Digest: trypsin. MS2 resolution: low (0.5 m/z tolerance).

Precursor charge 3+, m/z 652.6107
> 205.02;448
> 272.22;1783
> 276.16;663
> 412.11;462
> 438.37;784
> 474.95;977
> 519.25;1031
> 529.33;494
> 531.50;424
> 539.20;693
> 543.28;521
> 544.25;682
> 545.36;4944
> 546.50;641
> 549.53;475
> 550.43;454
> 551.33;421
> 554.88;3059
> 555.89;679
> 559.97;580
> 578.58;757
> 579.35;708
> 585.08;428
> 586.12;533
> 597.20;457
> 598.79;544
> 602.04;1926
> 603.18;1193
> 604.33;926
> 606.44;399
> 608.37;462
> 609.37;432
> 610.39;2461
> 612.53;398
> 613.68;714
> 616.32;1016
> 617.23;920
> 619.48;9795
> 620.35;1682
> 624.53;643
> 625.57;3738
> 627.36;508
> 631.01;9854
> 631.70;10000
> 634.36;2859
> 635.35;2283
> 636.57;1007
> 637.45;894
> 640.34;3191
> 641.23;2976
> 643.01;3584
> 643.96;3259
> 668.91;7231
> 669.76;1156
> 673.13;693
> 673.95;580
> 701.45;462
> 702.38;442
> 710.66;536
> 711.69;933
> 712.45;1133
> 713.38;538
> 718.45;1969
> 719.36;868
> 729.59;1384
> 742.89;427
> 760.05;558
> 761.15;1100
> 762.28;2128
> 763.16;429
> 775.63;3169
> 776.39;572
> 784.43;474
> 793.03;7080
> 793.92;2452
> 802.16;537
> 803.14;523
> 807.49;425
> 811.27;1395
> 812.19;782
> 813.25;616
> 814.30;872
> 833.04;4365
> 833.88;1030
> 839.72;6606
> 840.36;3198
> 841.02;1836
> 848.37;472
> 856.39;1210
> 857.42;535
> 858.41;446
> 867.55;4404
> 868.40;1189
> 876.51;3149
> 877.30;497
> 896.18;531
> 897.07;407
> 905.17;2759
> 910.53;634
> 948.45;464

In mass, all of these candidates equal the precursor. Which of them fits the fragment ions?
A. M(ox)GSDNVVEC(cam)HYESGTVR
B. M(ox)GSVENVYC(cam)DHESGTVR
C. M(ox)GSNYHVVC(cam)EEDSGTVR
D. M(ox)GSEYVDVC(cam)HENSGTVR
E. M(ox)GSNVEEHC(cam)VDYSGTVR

Answer: A, M(ox)GSDNVVEC(cam)HYESGTVR. Ion types: b and y; matched: 17 for A, 11 for B, 11 for C, 11 for D and 12 for E.

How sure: near certain
Peaks accounted for: [(619.48, "y10(2+)"), (668.91, "y11(2+)"), (833.04, "y14(2+)"), (775.63, "y13(2+)"), (876.51, "y15(2+)"), (554.88, "y9(2+)"), (905.17, "y16(2+)"), (610.39, "y10-18(2+)"), (718.45, "y12(2+)"), (811.27, "y7"), (519.25, "y5"), (474.95, "y8(2+)"), (812.19, "y7 isotope"), (848.37, "b8"), (948.45, "y8"), (205.02, "b2")]